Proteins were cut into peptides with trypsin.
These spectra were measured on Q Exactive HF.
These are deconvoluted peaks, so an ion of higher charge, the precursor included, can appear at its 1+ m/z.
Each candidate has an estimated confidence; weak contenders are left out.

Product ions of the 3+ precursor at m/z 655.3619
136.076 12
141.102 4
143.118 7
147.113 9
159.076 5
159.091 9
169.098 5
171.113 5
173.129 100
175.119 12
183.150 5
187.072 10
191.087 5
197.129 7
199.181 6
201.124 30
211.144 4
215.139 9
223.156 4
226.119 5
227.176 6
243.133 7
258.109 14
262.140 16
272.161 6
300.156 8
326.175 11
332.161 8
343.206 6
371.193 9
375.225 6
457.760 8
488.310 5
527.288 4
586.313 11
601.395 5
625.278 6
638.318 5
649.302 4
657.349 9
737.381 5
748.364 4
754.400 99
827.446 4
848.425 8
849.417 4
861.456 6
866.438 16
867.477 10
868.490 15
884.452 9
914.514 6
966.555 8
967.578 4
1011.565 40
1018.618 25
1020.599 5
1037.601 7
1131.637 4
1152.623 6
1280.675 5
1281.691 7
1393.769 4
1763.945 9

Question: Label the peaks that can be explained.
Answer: {"y1": 147.11, "a2": 173.13, "b2": 201.12, "internal AGE": 258.11, "y2": 262.14, "b3": 272.16, "internal GEL": 300.16, "internal IAGE": 371.19, "y3": 375.23, "y4": 488.31, "y5": 601.40, "y9": 1037.60, "y11": 1280.68, "y12": 1393.77, "y16": 1763.95}

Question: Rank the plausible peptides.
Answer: SIAGELLENGHEILLIDK, probability 0.99

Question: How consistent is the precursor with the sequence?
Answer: Calculated m/z: 655.3615; error: +0.6 ppm.